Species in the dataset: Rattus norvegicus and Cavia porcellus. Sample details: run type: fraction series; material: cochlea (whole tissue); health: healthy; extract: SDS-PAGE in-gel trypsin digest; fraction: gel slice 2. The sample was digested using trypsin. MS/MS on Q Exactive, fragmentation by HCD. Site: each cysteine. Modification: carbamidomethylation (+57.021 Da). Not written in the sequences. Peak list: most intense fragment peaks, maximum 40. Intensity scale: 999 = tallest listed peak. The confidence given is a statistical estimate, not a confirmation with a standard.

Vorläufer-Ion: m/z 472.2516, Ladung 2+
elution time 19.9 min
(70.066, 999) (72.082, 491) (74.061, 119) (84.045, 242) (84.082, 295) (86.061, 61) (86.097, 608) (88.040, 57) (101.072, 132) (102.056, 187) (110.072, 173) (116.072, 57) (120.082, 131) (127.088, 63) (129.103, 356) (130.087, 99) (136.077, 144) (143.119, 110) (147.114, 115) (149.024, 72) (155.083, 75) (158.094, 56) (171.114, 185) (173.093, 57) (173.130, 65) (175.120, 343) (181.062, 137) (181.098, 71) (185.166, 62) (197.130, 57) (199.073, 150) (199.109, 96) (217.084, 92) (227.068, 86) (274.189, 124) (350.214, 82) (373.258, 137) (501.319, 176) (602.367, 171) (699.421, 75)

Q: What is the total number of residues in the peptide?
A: 8 residues long.

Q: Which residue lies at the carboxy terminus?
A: Arginine (R)

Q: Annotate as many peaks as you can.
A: 175.120 is y1, 274.189 is y2, 373.258 is y3, 501.319 is y4, 602.367 is y5, 699.421 is y6, 350.214 is y6^2, 158.094 is y1-17, 227.068 is b2-18, 102.056 is a1, 217.084 is a2, 171.114 is internal PT-28, 181.098 is internal PT-18, 199.109 is internal PT, 70.066 is imm P, 72.082 is imm V, 74.061 is imm T, 84.045 is imm E-18, 88.040 is imm D, 101.072 is imm Q

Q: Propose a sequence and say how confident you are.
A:
  EDPTQVVR (confidence 99%)

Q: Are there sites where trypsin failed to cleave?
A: There are none.

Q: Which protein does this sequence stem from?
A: Collagen alpha-1(VI) chain (Col6a1, D3ZUL3, Rattus norvegicus), residues 871 to 878 (shared; other genes: 1).

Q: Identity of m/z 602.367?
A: At m/z 602.367: y5, corresponding to the last 5 residues (TQVVR), charge 1+.